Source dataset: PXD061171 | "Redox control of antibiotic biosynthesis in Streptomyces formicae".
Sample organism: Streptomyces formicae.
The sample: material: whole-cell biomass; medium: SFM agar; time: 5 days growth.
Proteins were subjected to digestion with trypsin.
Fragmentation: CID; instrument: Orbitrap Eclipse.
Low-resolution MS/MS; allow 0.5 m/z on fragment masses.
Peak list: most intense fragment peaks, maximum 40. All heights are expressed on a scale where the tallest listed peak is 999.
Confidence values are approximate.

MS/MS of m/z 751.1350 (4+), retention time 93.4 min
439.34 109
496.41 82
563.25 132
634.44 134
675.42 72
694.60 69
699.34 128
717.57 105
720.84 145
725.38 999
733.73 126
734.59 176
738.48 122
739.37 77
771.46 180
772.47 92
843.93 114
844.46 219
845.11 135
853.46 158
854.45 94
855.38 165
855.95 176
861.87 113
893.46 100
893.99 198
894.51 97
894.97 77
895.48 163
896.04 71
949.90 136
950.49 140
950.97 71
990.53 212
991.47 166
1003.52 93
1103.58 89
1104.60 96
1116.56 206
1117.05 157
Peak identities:
439.34: y_3
634.44: b_3
675.42: b_10-H2O^2+
738.48: y_6
771.46: b_4
772.47: b_4 iso1
843.93: b_13^2+
853.46: y_7
854.45: y_7 iso1
893.46: b_14^2+
990.53: y_8
991.47: y_8 iso1
1103.58: y_9
Suggested sequence: [TMTpro]-DLTHPEESPGVYGVILHDIADTYR
Conf.: near certain
Modifications: a TMTpro tag on the N-terminus
Chemical formula: C128[13C]7H206N32[15N]2O43
Precursor mass error: -1.5 ppm
Protein match: ATP/GTP-binding protein (KY5_4625, A0A291QDW4)
Residues: 840-863
Taxon: Streptomyces formicae
Neutral mass: 3000.511 Da
Residues the ladder does not order: D1-T3, P5-G13, I19-D21, T22-R24